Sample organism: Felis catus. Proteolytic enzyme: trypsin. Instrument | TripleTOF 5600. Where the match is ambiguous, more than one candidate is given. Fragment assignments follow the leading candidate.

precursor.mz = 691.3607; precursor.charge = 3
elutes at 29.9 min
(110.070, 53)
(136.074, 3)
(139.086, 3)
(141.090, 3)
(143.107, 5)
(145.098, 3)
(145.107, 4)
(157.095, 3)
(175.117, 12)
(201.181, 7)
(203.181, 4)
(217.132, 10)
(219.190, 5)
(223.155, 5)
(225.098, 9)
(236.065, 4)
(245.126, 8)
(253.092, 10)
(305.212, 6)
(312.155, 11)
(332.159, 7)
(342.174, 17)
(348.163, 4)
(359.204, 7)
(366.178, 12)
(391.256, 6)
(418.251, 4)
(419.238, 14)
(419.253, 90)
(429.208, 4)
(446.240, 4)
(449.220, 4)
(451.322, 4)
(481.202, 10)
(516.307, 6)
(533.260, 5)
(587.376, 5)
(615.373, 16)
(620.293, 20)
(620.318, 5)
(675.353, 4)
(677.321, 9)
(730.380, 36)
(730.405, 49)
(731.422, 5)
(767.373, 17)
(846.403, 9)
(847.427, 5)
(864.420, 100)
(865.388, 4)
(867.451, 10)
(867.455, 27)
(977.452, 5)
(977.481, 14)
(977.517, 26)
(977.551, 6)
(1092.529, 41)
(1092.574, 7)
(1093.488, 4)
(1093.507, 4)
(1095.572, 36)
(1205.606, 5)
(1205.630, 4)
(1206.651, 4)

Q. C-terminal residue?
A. Arginine, written R.

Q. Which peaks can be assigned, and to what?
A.
y1	175.117
y3	359.204
y4	446.240
y5	533.260
y6	620.293
y7	767.373
y8	864.420
y9	977.517
y10	1092.529
y11	1205.606
b1	419.253
b2	516.307
b3	615.373
b4	730.405
b5	867.455
b7	1095.572
y2-NH3	245.126
y3-NH3	342.174
y4-NH3	429.208
y8-H2O	846.403
a1	391.256
a3	587.376
int DH-CO	225.098
int DH	253.092
int PVD	312.155
int PFS	332.159
int DHI	366.178
int DHID	481.202
int PVDHID	677.321
immonium H	110.070
intact tag	305.212

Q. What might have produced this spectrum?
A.
1. [+304.2054]-NPVDHIDLPFSSSPSR, 99%

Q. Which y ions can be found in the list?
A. y1, y3, y4, y5, y6, y7, y8, y9, y10 and y11.

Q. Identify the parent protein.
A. Sorbin and SH3 domain containing 1 (SORBS1, A0ABI7WUS8), residues 1109 to 1124.